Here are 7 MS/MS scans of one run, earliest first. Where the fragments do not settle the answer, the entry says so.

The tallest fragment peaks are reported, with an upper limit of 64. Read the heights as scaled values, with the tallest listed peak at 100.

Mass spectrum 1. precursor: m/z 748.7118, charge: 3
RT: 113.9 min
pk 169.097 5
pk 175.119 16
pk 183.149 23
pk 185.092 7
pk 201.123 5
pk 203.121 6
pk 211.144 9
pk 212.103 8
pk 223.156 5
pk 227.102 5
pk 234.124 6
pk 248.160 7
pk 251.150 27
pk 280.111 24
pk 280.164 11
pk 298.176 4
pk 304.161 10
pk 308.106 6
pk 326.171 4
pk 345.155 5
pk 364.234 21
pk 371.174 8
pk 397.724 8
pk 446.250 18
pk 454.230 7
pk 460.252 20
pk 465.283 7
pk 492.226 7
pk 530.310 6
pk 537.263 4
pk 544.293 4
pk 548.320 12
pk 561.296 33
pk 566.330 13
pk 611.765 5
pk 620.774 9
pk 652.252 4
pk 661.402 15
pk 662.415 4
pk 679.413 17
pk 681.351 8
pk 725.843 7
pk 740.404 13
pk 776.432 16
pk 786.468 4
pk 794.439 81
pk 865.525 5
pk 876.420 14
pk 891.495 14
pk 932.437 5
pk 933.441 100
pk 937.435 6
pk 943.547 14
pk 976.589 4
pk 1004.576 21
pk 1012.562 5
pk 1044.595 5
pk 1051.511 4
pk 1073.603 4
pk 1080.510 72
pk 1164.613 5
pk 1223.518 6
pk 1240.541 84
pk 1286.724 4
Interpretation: LHLTTIDPIC[+57.0215]FGD[-18.0106]AFTGVER
Chance of being right: 0.85
Alternatives: none in contention
Peak labels:
pk 169.097 5 [?]
pk 175.119 16 [y1]
pk 183.149 23 [internal PI-CO]
pk 185.092 7 [?]
pk 201.123 5 [?]
pk 203.121 6 [?]
pk 211.144 9 [internal PI]
pk 212.103 8 [?]
pk 223.156 5 [a2]
pk 227.102 5 [?]
pk 234.124 6 [?]
pk 248.160 7 [?]
pk 251.150 27 [b2]
pk 280.111 24 [internal C[+57.0215]F-CO]
pk 280.164 11 [?]
pk 298.176 4 [?]
pk 304.161 10 [y2]
pk 308.106 6 [internal C[+57.0215]F]
pk 326.171 4 [internal IDP]
pk 345.155 5 [?]
pk 364.234 21 [b3]
pk 371.174 8 [internal PIC[+57.0215]]
pk 397.724 8 [b7^2]
pk 446.250 18 [b8^2]
pk 454.230 7 [?]
pk 460.252 20 [y4]
pk 465.283 7 [b4]
pk 492.226 7 [?]
pk 530.310 6 [?]
pk 537.263 4 [?]
pk 544.293 4 [?]
pk 548.320 12 [b5-H2O]
pk 561.296 33 [y5]
pk 566.330 13 [b5]
pk 611.765 5 [y11-H2O^2]
pk 620.774 9 [y11^2]
pk 652.252 4 [?]
pk 661.402 15 [b6-H2O]
pk 662.415 4 [?]
pk 679.413 17 [b6]
pk 681.351 8 [?]
pk 725.843 7 [y13^2]
pk 740.404 13 [?]
pk 776.432 16 [b7-H2O]
pk 786.468 4 [?]
pk 794.439 81 [b7]
pk 865.525 5 [?]
pk 876.420 14 [y8]
pk 891.495 14 [b8]
pk 932.437 5 [y17-NH3^2]
pk 933.441 100 [y9]
pk 937.435 6 [?]
pk 943.547 14 [?]
pk 976.589 4 [?]
pk 1004.576 21 [b9]
pk 1012.562 5 [?]
pk 1044.595 5 [?]
pk 1051.511 4 [?]
pk 1073.603 4 [?]
pk 1080.510 72 [y10]
pk 1164.613 5 [b10]
pk 1223.518 6 [y11-NH3]
pk 1240.541 84 [y11]
pk 1286.724 4 [?]

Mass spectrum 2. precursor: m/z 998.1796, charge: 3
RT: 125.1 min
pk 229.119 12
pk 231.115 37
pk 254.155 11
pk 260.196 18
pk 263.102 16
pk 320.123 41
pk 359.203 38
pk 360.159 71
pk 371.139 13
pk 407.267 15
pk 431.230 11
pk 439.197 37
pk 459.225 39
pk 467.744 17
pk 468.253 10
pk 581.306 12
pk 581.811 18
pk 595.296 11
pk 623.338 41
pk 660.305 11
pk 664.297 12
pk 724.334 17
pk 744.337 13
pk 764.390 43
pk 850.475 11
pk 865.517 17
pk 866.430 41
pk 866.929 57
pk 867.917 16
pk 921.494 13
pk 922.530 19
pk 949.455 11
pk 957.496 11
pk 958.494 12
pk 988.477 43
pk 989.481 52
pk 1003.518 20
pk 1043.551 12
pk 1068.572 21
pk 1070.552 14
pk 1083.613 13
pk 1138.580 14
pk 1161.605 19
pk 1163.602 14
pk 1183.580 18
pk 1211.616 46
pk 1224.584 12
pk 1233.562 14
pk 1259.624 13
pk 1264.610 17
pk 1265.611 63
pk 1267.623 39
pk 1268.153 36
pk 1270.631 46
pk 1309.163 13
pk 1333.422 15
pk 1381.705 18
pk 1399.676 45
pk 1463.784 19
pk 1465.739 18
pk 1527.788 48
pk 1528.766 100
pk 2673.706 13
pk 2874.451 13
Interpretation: MVEVLAEEAH[+57.0215]VVTPMSEFAGQIHAIVK
Chance of being right: 0.30
Alternatives: none in contention
Peak labels:
pk 229.119 12 [?]
pk 231.115 37 [b2]
pk 254.155 11 [?]
pk 260.196 18 [?]
pk 263.102 16 [?]
pk 320.123 41 [?]
pk 359.203 38 [?]
pk 360.159 71 [b3]
pk 371.139 13 [?]
pk 407.267 15 [?]
pk 431.230 11 [a4]
pk 439.197 37 [?]
pk 459.225 39 [b4]
pk 467.744 17 [?]
pk 468.253 10 [?]
pk 581.306 12 [?]
pk 581.811 18 [?]
pk 595.296 11 [?]
pk 623.338 41 [?]
pk 660.305 11 [?]
pk 664.297 12 [?]
pk 724.334 17 [?]
pk 744.337 13 [?]
pk 764.390 43 [y14^2]
pk 850.475 11 [?]
pk 865.517 17 [y8]
pk 866.430 41 [?]
pk 866.929 57 [?]
pk 867.917 16 [?]
pk 921.494 13 [?]
pk 922.530 19 [?]
pk 949.455 11 [?]
pk 957.496 11 [?]
pk 958.494 12 [?]
pk 988.477 43 [?]
pk 989.481 52 [?]
pk 1003.518 20 [?]
pk 1043.551 12 [?]
pk 1068.572 21 [?]
pk 1070.552 14 [?]
pk 1083.613 13 [y10]
pk 1138.580 14 [?]
pk 1161.605 19 [?]
pk 1163.602 14 [?]
pk 1183.580 18 [?]
pk 1211.616 46 [?]
pk 1224.584 12 [?]
pk 1233.562 14 [?]
pk 1259.624 13 [?]
pk 1264.610 17 [?]
pk 1265.611 63 [b11]
pk 1267.623 39 [?]
pk 1268.153 36 [?]
pk 1270.631 46 [?]
pk 1309.163 13 [?]
pk 1333.422 15 [?]
pk 1381.705 18 [y25^2]
pk 1399.676 45 [?]
pk 1463.784 19 [?]
pk 1465.739 18 [b13]
pk 1527.788 48 [y14]
pk 1528.766 100 [?]
pk 2673.706 13 [?]
pk 2874.451 13 [?]

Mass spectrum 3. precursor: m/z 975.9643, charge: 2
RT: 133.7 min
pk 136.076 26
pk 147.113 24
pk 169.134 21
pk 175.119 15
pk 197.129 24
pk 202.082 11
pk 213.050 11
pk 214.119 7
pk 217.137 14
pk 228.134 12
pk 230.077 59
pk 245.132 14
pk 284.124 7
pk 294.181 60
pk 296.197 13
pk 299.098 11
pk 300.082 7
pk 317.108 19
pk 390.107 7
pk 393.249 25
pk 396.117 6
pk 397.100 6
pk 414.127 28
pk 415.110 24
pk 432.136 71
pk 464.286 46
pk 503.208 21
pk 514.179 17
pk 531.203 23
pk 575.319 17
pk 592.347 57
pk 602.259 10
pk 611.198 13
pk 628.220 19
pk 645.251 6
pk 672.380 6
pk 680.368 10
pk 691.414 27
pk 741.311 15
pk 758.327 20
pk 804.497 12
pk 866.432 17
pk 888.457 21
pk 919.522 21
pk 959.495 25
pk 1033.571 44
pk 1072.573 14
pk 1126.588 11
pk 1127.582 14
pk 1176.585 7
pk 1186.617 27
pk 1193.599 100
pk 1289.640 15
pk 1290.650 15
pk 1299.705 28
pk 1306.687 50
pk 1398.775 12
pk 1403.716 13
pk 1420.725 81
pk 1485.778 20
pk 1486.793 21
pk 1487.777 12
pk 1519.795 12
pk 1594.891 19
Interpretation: NN[+0.9840]SDVNLC[+57.0215]NDLVQAVFK
Chance of being right: 0.85
Alternatives: N[+0.9840]NSDVNLC[+57.0215]NDLVQAVFK, 0.10
Too few site-determining ions to place the modification firmly.
Peak labels (best match):
pk 136.076 26 [?]
pk 147.113 24 [y1]
pk 169.134 21 [?]
pk 175.119 15 [?]
pk 197.129 24 [?]
pk 202.082 11 [a2]
pk 213.050 11 [b2-NH3]
pk 214.119 7 [internal VN]
pk 217.137 14 [?]
pk 228.134 12 [internal NL]
pk 230.077 59 [b2]
pk 245.132 14 [?]
pk 284.124 7 [?]
pk 294.181 60 [y2]
pk 296.197 13 [?]
pk 299.098 11 [b3-H2O]
pk 300.082 7 [b3-NH3]
pk 317.108 19 [b3]
pk 390.107 7 [internal C[+57.0215]ND]
pk 393.249 25 [y3]
pk 396.117 6 [?]
pk 397.100 6 [?]
pk 414.127 28 [b4-H2O]
pk 415.110 24 [b4-NH3]
pk 432.136 71 [b4]
pk 464.286 46 [y4]
pk 503.208 21 [a5]
pk 514.179 17 [b5-NH3]
pk 531.203 23 [b5]
pk 575.319 17 [y5-NH3]
pk 592.347 57 [y5]
pk 602.259 10 [?]
pk 611.198 13 [?]
pk 628.220 19 [b6-NH3]
pk 645.251 6 [b6]
pk 672.380 6 [?]
pk 680.368 10 [?]
pk 691.414 27 [y6]
pk 741.311 15 [b7-NH3]
pk 758.327 20 [b7]
pk 804.497 12 [y7]
pk 866.432 17 [?]
pk 888.457 21 [?]
pk 919.522 21 [y8]
pk 959.495 25 [?]
pk 1033.571 44 [y9]
pk 1072.573 14 [?]
pk 1126.588 11 [?]
pk 1127.582 14 [?]
pk 1176.585 7 [?]
pk 1186.617 27 [?]
pk 1193.599 100 [y10]
pk 1289.640 15 [?]
pk 1290.650 15 [?]
pk 1299.705 28 [?]
pk 1306.687 50 [y11]
pk 1398.775 12 [?]
pk 1403.716 13 [?]
pk 1420.725 81 [y12]
pk 1485.778 20 [?]
pk 1486.793 21 [?]
pk 1487.777 12 [?]
pk 1519.795 12 [y13]
pk 1594.891 19 [?]

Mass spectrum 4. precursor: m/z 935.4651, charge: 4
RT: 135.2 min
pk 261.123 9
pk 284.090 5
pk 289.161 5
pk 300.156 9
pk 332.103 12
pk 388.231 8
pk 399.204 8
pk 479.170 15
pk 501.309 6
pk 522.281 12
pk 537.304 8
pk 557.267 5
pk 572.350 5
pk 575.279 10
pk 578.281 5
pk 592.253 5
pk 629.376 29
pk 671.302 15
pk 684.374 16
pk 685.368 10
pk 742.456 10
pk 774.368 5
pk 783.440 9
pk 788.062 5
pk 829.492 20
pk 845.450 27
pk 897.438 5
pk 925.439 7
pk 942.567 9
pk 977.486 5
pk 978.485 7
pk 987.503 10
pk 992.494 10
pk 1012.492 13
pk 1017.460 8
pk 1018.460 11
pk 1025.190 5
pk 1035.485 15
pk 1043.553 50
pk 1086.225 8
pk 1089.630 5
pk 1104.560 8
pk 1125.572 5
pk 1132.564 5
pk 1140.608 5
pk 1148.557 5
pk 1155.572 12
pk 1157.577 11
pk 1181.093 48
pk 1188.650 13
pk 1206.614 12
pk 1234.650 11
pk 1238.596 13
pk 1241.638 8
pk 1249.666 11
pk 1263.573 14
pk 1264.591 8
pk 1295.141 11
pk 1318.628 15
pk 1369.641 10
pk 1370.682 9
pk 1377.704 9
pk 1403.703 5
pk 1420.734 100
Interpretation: SFSATVNEQAIDIPGLMISHQQYYPYVFYNIK at M+2
Chance of being right: 0.90
Alternatives: none in contention
Peak labels:
pk 261.123 9 [?]
pk 284.090 5 [?]
pk 289.161 5 [?]
pk 300.156 9 [internal AID]
pk 332.103 12 [?]
pk 388.231 8 [?]
pk 399.204 8 [internal PGLM]
pk 479.170 15 [?]
pk 501.309 6 [?]
pk 522.281 12 [y8^2]
pk 537.304 8 [y4]
pk 557.267 5 [?]
pk 572.350 5 [?]
pk 575.279 10 [b6-H2O]
pk 578.281 5 [?]
pk 592.253 5 [?]
pk 629.376 29 [?]
pk 671.302 15 [?]
pk 684.374 16 [y5]
pk 685.368 10 [?]
pk 742.456 10 [?]
pk 774.368 5 [?]
pk 783.440 9 [y6]
pk 788.062 5 [?]
pk 829.492 20 [?]
pk 845.450 27 [?]
pk 897.438 5 [?]
pk 925.439 7 [y14^2]
pk 942.567 9 [?]
pk 977.486 5 [?]
pk 978.485 7 [?]
pk 987.503 10 [?]
pk 992.494 10 [?]
pk 1012.492 13 [?]
pk 1017.460 8 [b10-H2O]
pk 1018.460 11 [b10-NH3]
pk 1025.190 5 [?]
pk 1035.485 15 [b10]
pk 1043.553 50 [y8]
pk 1086.225 8 [?]
pk 1089.630 5 [?]
pk 1104.560 8 [?]
pk 1125.572 5 [?]
pk 1132.564 5 [y18^2]
pk 1140.608 5 [?]
pk 1148.557 5 [b11]
pk 1155.572 12 [?]
pk 1157.577 11 [?]
pk 1181.093 48 [y19^2]
pk 1188.650 13 [?]
pk 1206.614 12 [y9]
pk 1234.650 11 [?]
pk 1238.596 13 [?]
pk 1241.638 8 [?]
pk 1249.666 11 [?]
pk 1263.573 14 [b12]
pk 1264.591 8 [?]
pk 1295.141 11 [y21^2]
pk 1318.628 15 [?]
pk 1369.641 10 [?]
pk 1370.682 9 [?]
pk 1377.704 9 [?]
pk 1403.703 5 [?]
pk 1420.734 100 [?]

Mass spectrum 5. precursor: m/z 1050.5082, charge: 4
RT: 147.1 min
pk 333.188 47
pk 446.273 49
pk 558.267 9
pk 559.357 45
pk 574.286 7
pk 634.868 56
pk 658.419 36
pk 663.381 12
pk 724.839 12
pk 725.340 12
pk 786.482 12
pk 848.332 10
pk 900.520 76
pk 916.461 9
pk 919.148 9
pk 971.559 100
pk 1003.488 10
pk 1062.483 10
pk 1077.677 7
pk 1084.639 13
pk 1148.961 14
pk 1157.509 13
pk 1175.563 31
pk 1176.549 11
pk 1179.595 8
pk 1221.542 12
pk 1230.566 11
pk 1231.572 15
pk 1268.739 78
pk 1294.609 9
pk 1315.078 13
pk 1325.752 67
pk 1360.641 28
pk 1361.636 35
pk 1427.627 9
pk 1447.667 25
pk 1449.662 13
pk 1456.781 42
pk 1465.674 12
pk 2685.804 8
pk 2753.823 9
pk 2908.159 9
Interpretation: ATFHTPFMELGQSPEGC[+57.0215]SSFTFPAIMGPSLANQVLLASR at M+2
Chance of being right: 0.85
Alternatives: ATFHTPFMELGQ[+0.9840]SPEGC[+57.0215]SSFTFPAIMGPSLANQVLLASR at M+1, 0.05
Either deamidation, or the instrument picked a heavier isotope.
Peak labels (best match):
pk 333.188 47 [y3]
pk 446.273 49 [y4]
pk 558.267 9 [b5]
pk 559.357 45 [y5]
pk 574.286 7 [?]
pk 634.868 56 [y12^2]
pk 658.419 36 [y6]
pk 663.381 12 [y13^2]
pk 724.839 12 [?]
pk 725.340 12 [?]
pk 786.482 12 [y7]
pk 848.332 10 [?]
pk 900.520 76 [y8]
pk 916.461 9 [?]
pk 919.148 9 [?]
pk 971.559 100 [y9]
pk 1003.488 10 [?]
pk 1062.483 10 [b9]
pk 1077.677 7 [?]
pk 1084.639 13 [y10]
pk 1148.961 14 [?]
pk 1157.509 13 [?]
pk 1175.563 31 [b10]
pk 1176.549 11 [?]
pk 1179.595 8 [?]
pk 1221.542 12 [b22-H2O^2]
pk 1230.566 11 [?]
pk 1231.572 15 [?]
pk 1268.739 78 [y12]
pk 1294.609 9 [?]
pk 1315.078 13 [?]
pk 1325.752 67 [y13]
pk 1360.641 28 [b12]
pk 1361.636 35 [b12 M+1]
pk 1427.627 9 [b26-H2O^2]
pk 1447.667 25 [b13]
pk 1449.662 13 [?]
pk 1456.781 42 [y14]
pk 1465.674 12 [?]
pk 2685.804 8 [?]
pk 2753.823 9 [?]
pk 2908.159 9 [?]

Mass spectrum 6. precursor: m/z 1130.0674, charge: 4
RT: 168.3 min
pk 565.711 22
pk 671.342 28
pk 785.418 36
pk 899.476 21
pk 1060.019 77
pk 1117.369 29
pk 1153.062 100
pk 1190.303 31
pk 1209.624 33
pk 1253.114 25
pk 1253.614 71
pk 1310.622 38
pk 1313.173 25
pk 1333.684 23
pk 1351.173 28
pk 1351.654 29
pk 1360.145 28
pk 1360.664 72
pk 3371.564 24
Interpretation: RKNPGEAEFLQAVQEVVDSIWPYLQEHPEYFNANILDR at M+2
Chance of being right: 0.60
Alternatives: none in contention
Peak labels:
pk 565.711 22 [?]
pk 671.342 28 [b12^2]
pk 785.418 36 [?]
pk 899.476 21 [?]
pk 1060.019 77 [y17^2]
pk 1117.369 29 [?]
pk 1153.062 100 [y18^2]
pk 1190.303 31 [?]
pk 1209.624 33 [?]
pk 1253.114 25 [y20^2]
pk 1253.614 71 [b11-NH3]
pk 1310.622 38 [y21^2]
pk 1313.173 25 [?]
pk 1333.684 23 [?]
pk 1351.173 28 [y22-H2O^2]
pk 1351.654 29 [y11]
pk 1360.145 28 [y22^2]
pk 1360.664 72 [?]
pk 3371.564 24 [?]

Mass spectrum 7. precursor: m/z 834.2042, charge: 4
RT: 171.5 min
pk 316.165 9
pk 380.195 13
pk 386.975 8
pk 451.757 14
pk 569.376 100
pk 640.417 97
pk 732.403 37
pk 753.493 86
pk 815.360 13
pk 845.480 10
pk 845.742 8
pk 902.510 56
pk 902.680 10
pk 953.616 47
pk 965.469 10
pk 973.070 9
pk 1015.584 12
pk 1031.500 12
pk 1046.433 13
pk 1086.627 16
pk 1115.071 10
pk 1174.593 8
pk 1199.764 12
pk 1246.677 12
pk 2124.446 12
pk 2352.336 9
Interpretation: IHEPVGVIGIAC[+57.0215]PDEC[+57.0215]SLLAFVSLLAPAIIR at M+3
Chance of being right: 0.90
Alternatives: none in contention
Peak labels:
pk 316.165 9 [?]
pk 380.195 13 [b3]
pk 386.975 8 [?]
pk 451.757 14 [b9^2]
pk 569.376 100 [y5]
pk 640.417 97 [y6]
pk 732.403 37 [b7]
pk 753.493 86 [y7]
pk 815.360 13 [?]
pk 845.480 10 [b8]
pk 845.742 8 [?]
pk 902.510 56 [b9]
pk 902.680 10 [?]
pk 953.616 47 [y9]
pk 965.469 10 [b18-H2O^2]
pk 973.070 9 [?]
pk 1015.584 12 [b10]
pk 1031.500 12 [?]
pk 1046.433 13 [?]
pk 1086.627 16 [b11]
pk 1115.071 10 [?]
pk 1174.593 8 [?]
pk 1199.764 12 [y11]
pk 1246.677 12 [b12]
pk 2124.446 12 [?]
pk 2352.336 9 [?]

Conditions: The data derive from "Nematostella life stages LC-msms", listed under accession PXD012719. Material from Nematostella vectensis was analysed. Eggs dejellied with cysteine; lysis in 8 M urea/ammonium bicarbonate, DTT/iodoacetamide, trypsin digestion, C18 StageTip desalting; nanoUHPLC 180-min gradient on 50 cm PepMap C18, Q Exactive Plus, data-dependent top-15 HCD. Digestion of the proteins employed trypsin. Fragmentation by HCD.